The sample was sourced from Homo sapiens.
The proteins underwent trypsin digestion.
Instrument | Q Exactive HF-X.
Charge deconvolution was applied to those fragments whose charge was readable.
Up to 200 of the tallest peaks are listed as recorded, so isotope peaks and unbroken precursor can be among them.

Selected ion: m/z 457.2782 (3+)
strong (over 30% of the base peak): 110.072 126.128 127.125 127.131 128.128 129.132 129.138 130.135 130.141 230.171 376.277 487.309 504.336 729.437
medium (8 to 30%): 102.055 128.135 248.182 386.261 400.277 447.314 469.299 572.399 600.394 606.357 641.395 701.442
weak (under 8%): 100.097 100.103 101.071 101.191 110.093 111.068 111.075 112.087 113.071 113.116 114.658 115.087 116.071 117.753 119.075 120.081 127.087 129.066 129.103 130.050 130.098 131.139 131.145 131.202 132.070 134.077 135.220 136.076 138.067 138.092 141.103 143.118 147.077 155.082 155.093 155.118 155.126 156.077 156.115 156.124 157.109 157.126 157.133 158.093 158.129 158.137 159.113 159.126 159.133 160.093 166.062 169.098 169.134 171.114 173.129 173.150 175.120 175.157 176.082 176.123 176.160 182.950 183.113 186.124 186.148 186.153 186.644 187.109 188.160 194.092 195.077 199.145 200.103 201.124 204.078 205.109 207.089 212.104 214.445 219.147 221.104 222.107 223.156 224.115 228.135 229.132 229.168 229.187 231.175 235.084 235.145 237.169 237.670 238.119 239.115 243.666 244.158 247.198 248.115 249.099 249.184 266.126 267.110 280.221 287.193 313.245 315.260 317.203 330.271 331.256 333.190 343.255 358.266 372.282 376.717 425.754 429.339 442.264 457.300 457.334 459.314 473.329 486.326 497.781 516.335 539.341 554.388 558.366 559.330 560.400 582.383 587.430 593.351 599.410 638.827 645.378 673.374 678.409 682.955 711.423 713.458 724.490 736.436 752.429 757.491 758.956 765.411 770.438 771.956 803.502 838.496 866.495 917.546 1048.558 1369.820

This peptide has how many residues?
8 residues long.

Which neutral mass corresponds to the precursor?
Applying (m/z − 1.00728) × 3 yields 1368.813 Da.

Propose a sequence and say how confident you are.
1) [TMT6plex]-GLSLEHQK[TMT6plex], 99%

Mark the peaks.
101.071: Imm-Q | 102.055: Imm-E | 110.072: Imm-H | 111.075: Imm-H M+1 | 126.128: tag reporter | 127.125: tag reporter | 127.131: tag reporter | 128.128: tag reporter | 128.135: tag reporter | 129.132: tag reporter | 129.138: tag reporter | 130.135: tag reporter | 130.141: tag reporter | 131.139: tag reporter | 131.145: tag reporter | 173.129: internal-LS-CO | 183.113: internal-LS-H2O | 201.124: internal-LS | 230.171: tag ion | 231.175: tag ion M+1 | 239.115: internal-EH-CO | 244.158: y2-NH3++ | 249.099: internal-EH-H2O | 266.126: internal-HQ | 267.110: internal-EH | 287.193: b1+ | 358.266: y1-H2O+ | 372.282: a2+ | 376.277: y1+ | 376.717: y4-H2O++ | 400.277: b2+ | 442.264: y5++ | 459.314: a3+ | 469.299: b3-H2O+ | 486.326: y2-H2O+ | 487.309: b3+ | 497.781: b7++ | 504.336: y2+ | 572.399: a4+ | 582.383: b4-H2O+ | 600.394: b4+ | 641.395: y3+ | 701.442: a5+ | 711.423: b5-H2O+ | 729.437: b5+ | 752.429: y4-H2O+ | 770.438: y4+ | 838.496: a6+ | 866.495: b6+ | 1369.820: precursor+